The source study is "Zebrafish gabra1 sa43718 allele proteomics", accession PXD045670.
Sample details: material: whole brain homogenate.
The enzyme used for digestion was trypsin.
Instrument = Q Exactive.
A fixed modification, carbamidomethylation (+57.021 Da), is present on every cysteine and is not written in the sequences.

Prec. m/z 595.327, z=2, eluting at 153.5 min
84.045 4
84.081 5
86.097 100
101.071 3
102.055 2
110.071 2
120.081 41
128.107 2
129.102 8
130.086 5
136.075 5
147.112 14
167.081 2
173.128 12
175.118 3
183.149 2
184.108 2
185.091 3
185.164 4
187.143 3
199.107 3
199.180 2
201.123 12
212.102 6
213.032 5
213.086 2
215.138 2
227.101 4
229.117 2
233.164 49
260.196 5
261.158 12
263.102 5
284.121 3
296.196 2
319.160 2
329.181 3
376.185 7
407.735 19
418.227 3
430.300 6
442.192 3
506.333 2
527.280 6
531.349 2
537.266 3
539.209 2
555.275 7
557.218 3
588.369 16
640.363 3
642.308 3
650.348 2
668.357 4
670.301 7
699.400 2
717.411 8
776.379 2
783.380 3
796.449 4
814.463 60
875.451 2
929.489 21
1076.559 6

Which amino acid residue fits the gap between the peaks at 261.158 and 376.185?
The spacing of 115.027 matches aspartate (D), whose residue mass is 115.027.

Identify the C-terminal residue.
K (lysine).

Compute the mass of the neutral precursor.
1188.639 Da; that is (m/z − 1.00728) times 2.

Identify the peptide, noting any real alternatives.
IFDPEGTGILK - 99%

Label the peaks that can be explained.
{"86.097": "immonium L/I", "814.463": "y8", "233.164": "a2", "120.081": "immonium F", "929.489": "y9", "407.735": "y8++", "588.369": "y6", "147.112": "y1", "261.158": "b2", "717.411": "y7", "129.102": "y1-H2O", "555.275": "PEGTGI internal", "376.185": "b3", "1076.559": "y10", "430.300": "y4", "260.196": "y2", "84.081": "immonium K-NH3", "130.086": "y1-NH3", "263.102": "FD internal", "796.449": "y8-H2O", "227.101": "PE internal", "84.045": "immonium E-H2O", "442.192": "PEGTG internal", "284.121": "PEG internal", "199.107": "PE-CO internal", "329.181": "GTGI internal", "185.091": "DP-CO internal", "531.349": "y5", "102.055": "immonium E", "213.086": "DP internal", "699.400": "y7-H2O"}

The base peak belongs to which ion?
The peak at m/z 86.097 is immonium L/I: the immonium ion of leucine or isoleucine.

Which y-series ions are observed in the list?
y1, y2, y4, y5, y6, y7, y8, y9 and y10.